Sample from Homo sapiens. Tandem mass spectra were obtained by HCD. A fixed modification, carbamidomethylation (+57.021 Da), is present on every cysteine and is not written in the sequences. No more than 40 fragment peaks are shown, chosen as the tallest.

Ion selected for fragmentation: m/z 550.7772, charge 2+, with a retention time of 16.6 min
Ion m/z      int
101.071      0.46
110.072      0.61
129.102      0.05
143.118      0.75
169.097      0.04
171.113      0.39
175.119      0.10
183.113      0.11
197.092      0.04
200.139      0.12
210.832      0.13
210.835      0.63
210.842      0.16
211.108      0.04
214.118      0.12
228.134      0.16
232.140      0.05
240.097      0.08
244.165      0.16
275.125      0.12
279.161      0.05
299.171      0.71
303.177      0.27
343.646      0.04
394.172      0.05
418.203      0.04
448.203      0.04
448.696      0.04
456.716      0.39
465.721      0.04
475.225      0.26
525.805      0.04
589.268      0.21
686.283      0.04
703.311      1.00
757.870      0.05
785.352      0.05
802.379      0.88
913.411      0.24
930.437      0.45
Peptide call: AVQVNNGDAGR (0.99)
Chemical formula: C43H73N17O17 | Calculated monoisotopic mass: 1099.5370 Da | Precursor mass error: +2.6 ppm | Backbone bonds with an ion: 9 of 10 | Order taken from the database: A1-V2
Fragment matches: 175.119: y1, 232.140: y2, 303.177: y3, 418.203: y4, 475.225: y5, 589.268: y6, 703.311: y7, 802.379: y8, 930.437: y9, 465.721: y9++, 171.113: b2, 299.171: b3, 686.283: y7-NH3, 343.646: y7-NH3++, 785.352: y8-NH3, 913.411: y9-NH3, 456.716: y9-H2O++, 143.118: a2, 200.139: internal VQ-CO, 214.118: internal VN, 228.134: internal VQ, 101.071: imm(Q)